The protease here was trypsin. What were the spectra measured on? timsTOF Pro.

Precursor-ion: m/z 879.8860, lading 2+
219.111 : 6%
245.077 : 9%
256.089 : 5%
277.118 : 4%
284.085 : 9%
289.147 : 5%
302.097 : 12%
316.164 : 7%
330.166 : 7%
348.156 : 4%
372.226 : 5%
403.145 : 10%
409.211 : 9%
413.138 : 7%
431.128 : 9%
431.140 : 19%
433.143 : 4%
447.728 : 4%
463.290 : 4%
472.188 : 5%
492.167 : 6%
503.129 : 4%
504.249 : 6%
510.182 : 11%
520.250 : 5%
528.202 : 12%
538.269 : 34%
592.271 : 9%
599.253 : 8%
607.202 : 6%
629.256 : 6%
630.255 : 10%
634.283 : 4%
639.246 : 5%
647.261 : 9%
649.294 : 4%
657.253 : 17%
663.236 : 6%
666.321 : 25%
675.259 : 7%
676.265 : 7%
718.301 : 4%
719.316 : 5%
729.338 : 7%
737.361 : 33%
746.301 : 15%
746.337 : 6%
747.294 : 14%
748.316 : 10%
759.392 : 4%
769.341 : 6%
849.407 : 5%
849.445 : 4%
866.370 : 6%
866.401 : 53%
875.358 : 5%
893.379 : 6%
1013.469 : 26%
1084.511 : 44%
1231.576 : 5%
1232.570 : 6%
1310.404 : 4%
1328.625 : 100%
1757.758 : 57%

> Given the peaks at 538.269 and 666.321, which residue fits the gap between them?
The match is glutamine (Q): gap 128.052, residue mass 128.059.

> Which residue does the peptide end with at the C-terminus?
Arginine, symbol R.

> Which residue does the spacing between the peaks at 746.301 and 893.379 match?
They sit 147.078 apart, and that matches phenylalanine (F) (residue mass 147.068).

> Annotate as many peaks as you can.
y3 +FSR (409.211) | y4 +E (538.269) | y5 +Q (666.321) | y6 +A (737.361) | y7 +E (866.401) | y8 +F (1013.469) | y9 +A (1084.511) | y10 +F (1231.576) | y11 +P (1328.625) | y12^2 +E (729.338) | b3 +EGD (302.097) | b4 +E (431.140) | b5 +P (528.202) | b6 +F (675.259) | b7 +A (746.301) | b8 +F (893.379) | y4-18 (520.250) | y5-17 (649.294) | b3-18 (284.085) | b4-18 (413.138) | b5-18 (510.182) | b6-18 (657.253) | b8-18 (875.358) | a4 (403.145) | a7 (718.301) | internal FA (219.111) | internal DE (245.077) | internal FE (277.118) | internal PFA (316.164) | internal AFE (348.156) | y10 iso1 (1232.570)

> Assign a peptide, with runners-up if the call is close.
EGDEPFAFEAQEFSR
Conf.: 0.99

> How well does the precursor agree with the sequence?
Calc. m/z 879.8839, error +2.4 ppm.

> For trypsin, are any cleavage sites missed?
It has none.

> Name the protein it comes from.
Staphylococcal nuclease domain-containing protein 1 (snd1, Q9Y7U7), residues 47 to 61.

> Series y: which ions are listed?
y3, y4, y5, y6, y7, y8, y9, y10, y11 and y12.